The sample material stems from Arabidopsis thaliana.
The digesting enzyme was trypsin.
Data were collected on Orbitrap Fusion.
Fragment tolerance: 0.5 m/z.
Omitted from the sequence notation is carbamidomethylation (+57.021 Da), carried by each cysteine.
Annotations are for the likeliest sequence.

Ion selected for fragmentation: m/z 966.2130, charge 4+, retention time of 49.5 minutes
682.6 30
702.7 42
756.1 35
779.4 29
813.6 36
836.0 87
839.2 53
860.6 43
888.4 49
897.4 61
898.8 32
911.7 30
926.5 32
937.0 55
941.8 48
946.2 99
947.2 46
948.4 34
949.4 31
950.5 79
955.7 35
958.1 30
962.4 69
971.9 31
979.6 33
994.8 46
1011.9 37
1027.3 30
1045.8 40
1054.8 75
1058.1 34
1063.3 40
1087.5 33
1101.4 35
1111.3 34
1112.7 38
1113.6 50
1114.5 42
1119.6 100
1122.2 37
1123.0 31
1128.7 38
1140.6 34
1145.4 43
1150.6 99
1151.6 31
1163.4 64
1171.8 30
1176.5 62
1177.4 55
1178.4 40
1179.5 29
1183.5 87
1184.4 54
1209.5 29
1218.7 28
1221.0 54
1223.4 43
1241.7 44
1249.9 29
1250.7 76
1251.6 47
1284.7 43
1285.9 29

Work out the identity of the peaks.
897.4 → y7
1112.7 → y9
1183.5 → y10
1284.7 → y11
1054.8 → y19²⁺
1176.5 → y21²⁺
1249.9 → y22²⁺
948.4 → b8
682.6 → b12²⁺
1122.2 → b20²⁺
1171.8 → b21²⁺
1221.0 → b22²⁺
1218.7 → b11-NH3
1184.4 → y10 iso1
1285.9 → y11 iso1

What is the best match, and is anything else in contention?
VTLTM(+15.99)KEEDDGKFDETTTQGVVHTATNPFM(+15.99)LAFR (confidence 99%)

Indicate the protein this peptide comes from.
Polyprotein of EF-Ts, chloroplastic (PETs, Q9SZD6), residues 313 to 346 (other genes whose proteins hold it: 1).

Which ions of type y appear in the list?
y7, y9, y10, y11, y19, y21 and y22.

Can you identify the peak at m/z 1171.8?
Peak at m/z 1171.8, assigned b21²⁺: the first 21 residues (VTLTMKEEDDGKFDETTTQGV), charge 2+.

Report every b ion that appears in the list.
b8, b12, b20, b21 and b22.